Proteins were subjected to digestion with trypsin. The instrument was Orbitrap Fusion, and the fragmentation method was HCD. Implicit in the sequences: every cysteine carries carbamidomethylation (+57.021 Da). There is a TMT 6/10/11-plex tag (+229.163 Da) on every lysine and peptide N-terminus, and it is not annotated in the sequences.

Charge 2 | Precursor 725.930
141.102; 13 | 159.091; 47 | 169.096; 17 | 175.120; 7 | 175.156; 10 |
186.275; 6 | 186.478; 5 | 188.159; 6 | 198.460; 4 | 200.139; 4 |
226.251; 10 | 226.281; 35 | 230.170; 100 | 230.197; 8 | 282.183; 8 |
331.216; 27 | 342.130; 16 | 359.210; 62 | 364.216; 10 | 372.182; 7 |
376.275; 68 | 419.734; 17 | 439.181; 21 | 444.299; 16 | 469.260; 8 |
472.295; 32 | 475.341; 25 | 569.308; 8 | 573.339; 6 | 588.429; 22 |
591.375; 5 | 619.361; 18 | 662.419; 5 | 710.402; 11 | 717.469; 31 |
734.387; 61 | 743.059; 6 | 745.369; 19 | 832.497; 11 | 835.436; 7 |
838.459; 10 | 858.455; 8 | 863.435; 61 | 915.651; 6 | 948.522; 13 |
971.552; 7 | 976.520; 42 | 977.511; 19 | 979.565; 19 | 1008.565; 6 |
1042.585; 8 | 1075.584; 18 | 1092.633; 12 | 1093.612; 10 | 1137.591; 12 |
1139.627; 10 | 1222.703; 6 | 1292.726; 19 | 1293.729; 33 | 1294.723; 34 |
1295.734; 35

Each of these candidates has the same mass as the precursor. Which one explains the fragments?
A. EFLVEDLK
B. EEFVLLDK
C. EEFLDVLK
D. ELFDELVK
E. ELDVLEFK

D, namely ELFDELVK.

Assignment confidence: 0.99
Peak identities: whole tag 230.170, a1 331.216, b1 359.210, y1 376.275, a2 444.299, b2 472.295, y2 475.341, y3 588.429, a3 591.375, b3 619.361, y4 717.469, b4 734.387, y5 832.497, a5 835.436, b5 863.435, a6 948.522, b6 976.520, y6 979.565, b7 1075.584, y7 1092.633